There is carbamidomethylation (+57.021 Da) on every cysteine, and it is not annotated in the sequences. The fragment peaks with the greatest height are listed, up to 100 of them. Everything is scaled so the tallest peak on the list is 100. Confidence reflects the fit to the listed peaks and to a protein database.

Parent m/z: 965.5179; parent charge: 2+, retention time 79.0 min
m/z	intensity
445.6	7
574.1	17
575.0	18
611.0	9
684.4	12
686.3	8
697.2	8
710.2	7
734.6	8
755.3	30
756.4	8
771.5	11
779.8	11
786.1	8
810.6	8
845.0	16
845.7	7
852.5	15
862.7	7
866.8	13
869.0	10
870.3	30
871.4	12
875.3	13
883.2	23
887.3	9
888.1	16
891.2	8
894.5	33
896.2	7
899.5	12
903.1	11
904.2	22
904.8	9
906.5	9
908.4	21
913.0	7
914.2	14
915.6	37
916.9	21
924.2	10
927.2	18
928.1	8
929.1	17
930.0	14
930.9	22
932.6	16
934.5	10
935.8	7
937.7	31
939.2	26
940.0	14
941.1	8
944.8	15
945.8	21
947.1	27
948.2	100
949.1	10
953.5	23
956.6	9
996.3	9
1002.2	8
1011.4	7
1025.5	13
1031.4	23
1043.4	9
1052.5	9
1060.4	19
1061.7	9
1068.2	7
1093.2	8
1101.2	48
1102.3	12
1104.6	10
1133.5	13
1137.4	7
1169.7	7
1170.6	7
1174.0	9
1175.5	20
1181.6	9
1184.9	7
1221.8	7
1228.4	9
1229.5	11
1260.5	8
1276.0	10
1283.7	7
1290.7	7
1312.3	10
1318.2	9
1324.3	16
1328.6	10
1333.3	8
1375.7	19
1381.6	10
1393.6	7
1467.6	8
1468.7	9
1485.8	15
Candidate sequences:
1. GSLIAIFDSGVDPAAAGLQK (confidence 90%)
Mods: none
Elemental formula: C86H140N22O28
Monoisotopic mass: 1929.0207 Da
Precursor mass error: +0.3 ppm
Matched intensity: 15%
Bond coverage: 6 of 19
Observed mass: 1929.021 Da
Order taken from the database: G1-I6, D8-S9, G10-V11, P13-A16, G17-K20
Identified fragments:
y(8)	755.3
y(9)	870.3
y(13)	1228.4
y(14)	1375.7
b(9)	904.2
b(11)	1060.4
b(12)	1175.5
b(16)	1485.8
b(7)-H2O	684.4
b(16)-H2O	1467.6
precursor-H2O^2+	956.6
y(8) isotope	756.4
y(9) isotope	871.4

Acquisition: Only two runs are present: one labelled as a control and one labelled 'PDSSalt', probably a salt treatment or a different sample type. Protease: trypsin. Fragmentation method: CID. Low-resolution MS/MS; allow 0.5 m/z on fragment masses.